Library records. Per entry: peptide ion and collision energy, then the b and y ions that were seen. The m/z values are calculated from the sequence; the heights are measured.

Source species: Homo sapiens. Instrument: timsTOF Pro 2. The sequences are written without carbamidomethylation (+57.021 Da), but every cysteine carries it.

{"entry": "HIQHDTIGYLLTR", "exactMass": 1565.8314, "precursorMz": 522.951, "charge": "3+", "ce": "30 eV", "ms2": [[258.638, 53, "b4++"], [276.167, 35, "y2"], [316.151, 36, "b5++"], [366.675, 38, "b6++"], [379.209, 34, "b3"], [389.251, 39, "y3"], [423.217, 53, "b7++"], [451.728, 25, "b8++"], [502.335, 48, "y4"], [516.268, 26, "b4"], [533.259, 27, "b9++"], [589.801, 27, "b10++"], [631.295, 18, "b5"], [665.398, 37, "y5"], [715.394, 30, "y12++"], [722.420, 100, "y6"], [732.342, 25, "b6"], [835.504, 48, "y7"], [845.426, 30, "b7"], [902.448, 10, "b8"], [936.551, 20, "y8"], [1051.578, 16, "y9"]]}

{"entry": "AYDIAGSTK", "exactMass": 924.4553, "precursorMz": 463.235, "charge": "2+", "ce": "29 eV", "ms2": [[248.160, 89, "y2"], [350.135, 59, "b3"], [392.214, 75, "y4"], [463.251, 73, "y5"], [576.335, 100, "y6"], [691.362, 91, "y7"], [854.425, 18, "y8"]]}

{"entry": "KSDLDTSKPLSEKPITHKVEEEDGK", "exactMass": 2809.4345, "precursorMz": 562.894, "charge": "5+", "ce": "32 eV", "ms2": [[204.134, 50, "y2"], [319.161, 45, "y3"], [444.245, 22, "b4"], [448.204, 11, "y4"], [467.230, 57, "y8++"], [535.759, 57, "y9++"], [543.295, 48, "b10++"], [559.272, 54, "b5"], [586.283, 100, "y10++"], [642.825, 43, "y11++"], [651.333, 29, "b12++"], [660.320, 26, "b6"], [691.352, 32, "y12++"], [706.289, 57, "y6"], [715.380, 55, "b13++"], [747.352, 4, "b7"], [805.357, 51, "y7"], [863.436, 21, "y15++"], [875.447, 19, "b8"], [933.452, 22, "y8"], [968.505, 32, "y17++"], [1003.549, 19, "b18++"], [1070.511, 35, "y9"], [1085.584, 25, "b10"], [1171.559, 27, "y10"], [1284.643, 30, "y11"]]}

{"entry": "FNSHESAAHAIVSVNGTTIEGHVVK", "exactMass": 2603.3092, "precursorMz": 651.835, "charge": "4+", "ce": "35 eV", "ms2": [[308.130, 20, "b5++"], [345.250, 31, "y3"], [349.151, 33, "b3"], [391.232, 48, "y7++"], [486.210, 23, "b4"], [520.790, 33, "y10++"], [526.731, 34, "b10++"], [539.330, 41, "y5"], [583.273, 29, "b11++"], [615.252, 37, "b5"], [632.807, 21, "b12++"], [668.373, 100, "y6"], [676.323, 28, "b13++"], [702.284, 16, "b6"], [781.457, 25, "y7"], [811.390, 28, "b16++"], [844.358, 26, "b8"], [861.913, 30, "b17++"], [882.504, 36, "y8"], [983.552, 11, "y9"], [1033.500, 8, "b20++"], [1040.573, 13, "y10"], [1052.454, 20, "b10"]]}

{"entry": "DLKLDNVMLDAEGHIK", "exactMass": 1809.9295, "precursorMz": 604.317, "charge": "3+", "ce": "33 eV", "ms2": [[260.197, 42, "y2"], [357.213, 24, "b3"], [385.196, 54, "y7++"], [397.256, 25, "y3"], [399.721, 35, "b7++"], [441.738, 59, "y8++"], [454.277, 45, "y4"], [470.297, 26, "b4"], [507.258, 51, "y9++"], [521.784, 18, "b9++"], [583.320, 20, "y5"], [585.324, 16, "b5"], [654.357, 17, "y6"], [679.337, 26, "b12++"], [699.367, 40, "b6"], [707.848, 26, "b13++"], [769.384, 91, "y7"], [776.377, 29, "b14++"], [791.917, 31, "y14++"], [798.436, 100, "b7"], [832.919, 38, "b15++"], [882.468, 23, "y8"], [929.476, 24, "b8"], [1013.508, 70, "y9"], [1042.560, 12, "b9"], [1157.587, 14, "b10"], [1228.624, 19, "b11"]]}

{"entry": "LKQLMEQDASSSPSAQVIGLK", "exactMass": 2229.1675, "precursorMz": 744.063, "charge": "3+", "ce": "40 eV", "ms2": [[329.218, 47, "y6++"], [370.245, 28, "b3"], [430.302, 70, "y4"], [456.779, 100, "y9++"], [483.329, 90, "b4"], [493.752, 30, "b8++"], [500.295, 54, "y10++"], [529.371, 14, "y5"], [614.369, 27, "b5"], [657.429, 79, "y6"], [728.466, 34, "y7"], [743.412, 43, "b6"], [744.389, 7, "y15++"], [815.499, 14, "y8"], [912.551, 92, "y9"], [986.498, 37, "b8"], [999.583, 43, "y10"], [1057.535, 41, "b9"], [1086.615, 75, "y11"]]}

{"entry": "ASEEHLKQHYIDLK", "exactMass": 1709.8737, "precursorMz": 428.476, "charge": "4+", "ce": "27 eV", "ms2": [[260.197, 61, "y2"], [488.308, 100, "y4"], [579.338, 88, "y9++"], [651.371, 66, "y5"], [916.489, 50, "y7"]]}

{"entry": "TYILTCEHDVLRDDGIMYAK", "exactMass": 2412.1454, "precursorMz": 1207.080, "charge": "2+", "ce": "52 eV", "ms2": [[381.213, 84, "y3"], [512.254, 40, "y4"], [592.334, 100, "b5"], [682.359, 56, "y6"], [797.386, 62, "y7"], [912.413, 52, "y8"], [1018.466, 53, "b8"], [1068.514, 53, "y9"], [1133.493, 79, "b9"], [1232.562, 89, "b10"]]}

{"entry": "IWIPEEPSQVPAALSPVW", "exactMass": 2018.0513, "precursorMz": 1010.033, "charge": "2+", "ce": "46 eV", "ms2": [[300.171, 100, "b2"], [401.218, 48, "y3"], [413.255, 50, "b3"], [488.250, 31, "y4"], [743.409, 55, "y7"], [768.393, 42, "b6"], [840.461, 74, "y8"], [1080.536, 56, "b9"], [1179.604, 66, "b10"], [1251.673, 19, "y12"], [1380.716, 40, "y13"], [1418.731, 28, "b13"]]}

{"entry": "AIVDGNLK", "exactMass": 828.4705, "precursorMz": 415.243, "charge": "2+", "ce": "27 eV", "ms2": [[260.197, 15, "y2"], [374.240, 13, "y3"], [431.261, 22, "y4"], [546.288, 34, "y5"], [645.357, 100, "y6"], [758.441, 7, "y7"]]}